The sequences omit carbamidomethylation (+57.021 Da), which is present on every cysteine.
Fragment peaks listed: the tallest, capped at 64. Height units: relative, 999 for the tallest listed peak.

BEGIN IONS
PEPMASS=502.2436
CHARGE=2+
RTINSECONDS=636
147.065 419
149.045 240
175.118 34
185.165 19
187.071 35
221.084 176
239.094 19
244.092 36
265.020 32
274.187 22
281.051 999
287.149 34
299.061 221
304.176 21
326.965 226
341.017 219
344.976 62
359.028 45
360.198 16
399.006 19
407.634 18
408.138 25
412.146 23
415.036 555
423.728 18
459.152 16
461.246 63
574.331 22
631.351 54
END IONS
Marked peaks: {"175.118": "y1", "187.071": "b2", "244.092": "b3", "360.198": "y3", "412.146": "b5-18", "461.246": "y4", "574.331": "y5", "631.351": "y6"}
Best hit: EGGEGITANR, probability 90%
Modified residues: none; Elemental formula: C39H66N14O17; Precursor error: -0.4 ppm; Cleavages seen: 7 of 9; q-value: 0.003

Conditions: Metaproteomic analysis of biological traces recovered from historical garments to identify proteins from humans, microbes and other organisms. Thirteen textile samples were analysed. Sample conditions: material: biological traces on historical clothing; extract: SDS-PAGE single band, trypsin digest. Protein cleavage by trypsin. Instrument of acquisition: Orbitrap Astral.